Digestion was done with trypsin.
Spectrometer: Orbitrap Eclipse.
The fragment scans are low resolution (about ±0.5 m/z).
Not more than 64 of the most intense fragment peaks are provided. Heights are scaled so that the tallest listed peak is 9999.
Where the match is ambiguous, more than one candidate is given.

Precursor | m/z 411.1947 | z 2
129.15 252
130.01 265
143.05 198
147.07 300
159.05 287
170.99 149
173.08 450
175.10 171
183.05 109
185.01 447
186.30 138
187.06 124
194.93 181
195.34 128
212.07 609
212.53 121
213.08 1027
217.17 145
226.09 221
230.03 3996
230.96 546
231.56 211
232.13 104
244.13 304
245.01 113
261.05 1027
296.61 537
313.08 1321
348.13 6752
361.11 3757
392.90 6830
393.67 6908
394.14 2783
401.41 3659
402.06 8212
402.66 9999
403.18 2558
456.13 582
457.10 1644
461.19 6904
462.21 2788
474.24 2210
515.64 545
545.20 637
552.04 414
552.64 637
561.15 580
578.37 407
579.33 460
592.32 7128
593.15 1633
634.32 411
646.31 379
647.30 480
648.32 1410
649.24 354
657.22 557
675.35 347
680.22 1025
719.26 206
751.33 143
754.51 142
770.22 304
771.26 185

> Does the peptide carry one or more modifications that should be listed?
Nope.

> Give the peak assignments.
y1 +K	147.07
y2 +N	261.05
y3 +S	348.13
y4 +L	461.19
y5 +M	592.32
y5^2+	296.61
b2 +DN	230.03
b3 +M	361.11
b4 +L	474.24
b5 +S	561.15
b6 +N	675.35
y1-18	129.15
y1-17	130.01
y2-17	244.13
b2-18	212.07
b2-17	213.08
b4-18	456.13
b4-17	457.10
b6-18	657.22
p-18^2+	402.06
y4 M+1	462.21
y5 M+1	593.15

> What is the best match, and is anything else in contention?
DNMLSNK (98%)

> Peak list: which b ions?
b2, b3, b4, b5 and b6.